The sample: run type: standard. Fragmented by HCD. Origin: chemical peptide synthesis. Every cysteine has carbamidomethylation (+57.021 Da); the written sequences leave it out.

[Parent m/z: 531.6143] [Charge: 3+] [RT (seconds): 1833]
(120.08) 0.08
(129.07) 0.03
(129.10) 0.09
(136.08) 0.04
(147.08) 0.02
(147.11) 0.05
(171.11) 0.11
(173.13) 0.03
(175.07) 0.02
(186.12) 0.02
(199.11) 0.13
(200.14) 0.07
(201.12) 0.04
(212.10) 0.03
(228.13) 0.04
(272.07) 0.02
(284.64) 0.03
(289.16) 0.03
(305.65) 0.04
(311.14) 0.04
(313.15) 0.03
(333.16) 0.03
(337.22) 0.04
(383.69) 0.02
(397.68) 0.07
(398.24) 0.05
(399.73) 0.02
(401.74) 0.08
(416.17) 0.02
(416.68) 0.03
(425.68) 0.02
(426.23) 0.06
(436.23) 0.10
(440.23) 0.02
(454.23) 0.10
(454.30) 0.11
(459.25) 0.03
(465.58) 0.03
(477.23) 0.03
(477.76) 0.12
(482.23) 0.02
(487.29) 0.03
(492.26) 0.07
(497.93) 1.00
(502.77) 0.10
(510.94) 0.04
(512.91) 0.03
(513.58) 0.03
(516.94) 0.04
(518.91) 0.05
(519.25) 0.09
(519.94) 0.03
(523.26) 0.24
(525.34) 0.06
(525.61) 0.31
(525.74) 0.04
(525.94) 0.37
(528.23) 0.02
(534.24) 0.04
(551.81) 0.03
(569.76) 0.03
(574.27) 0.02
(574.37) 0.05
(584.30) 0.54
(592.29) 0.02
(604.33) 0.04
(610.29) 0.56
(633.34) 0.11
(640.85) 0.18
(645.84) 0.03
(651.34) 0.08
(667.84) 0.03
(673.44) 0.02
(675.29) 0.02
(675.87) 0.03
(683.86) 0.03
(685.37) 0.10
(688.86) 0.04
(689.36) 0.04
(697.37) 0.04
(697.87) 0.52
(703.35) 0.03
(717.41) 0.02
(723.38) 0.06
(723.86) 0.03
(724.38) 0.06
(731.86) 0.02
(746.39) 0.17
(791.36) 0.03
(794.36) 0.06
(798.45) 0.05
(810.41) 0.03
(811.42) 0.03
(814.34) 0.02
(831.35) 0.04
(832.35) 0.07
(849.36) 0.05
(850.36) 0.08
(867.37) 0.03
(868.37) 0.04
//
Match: TPNIYSDEVLRGTK
Match confidence: very strong, 99%
Chemical formula: C69H113N19O24
Error: +0.3 ppm
Residues the ladder does not order: S6-D7, L10-T13
Annotation:
129.10 y1-H2O
136.08 Imm-Y
147.11 y1
171.11 a2
199.11 b2
313.15 b3
337.22 y6^2
398.24 a4
401.74 y7^2
426.23 b4
465.58 y12^3
497.93 y13^3
502.77 y9^2
525.61 precursor-H2O^3
525.94 precursor-NH3^3
574.37 y5
584.30 y10^2
640.85 y11^2
673.44 y6
688.86 y12-H2O^2
689.36 y12-NH3^2
697.87 y12^2
723.86 b13^2
746.39 y13^2
791.36 b7
Probable second peptide in the scan: ECGKAFSSLSSFNR/3 at m/z 530.58, with y2 289.16, y3 436.23, y4 523.26, y5 610.29, y6 723.38, y7 810.41, b8 867.37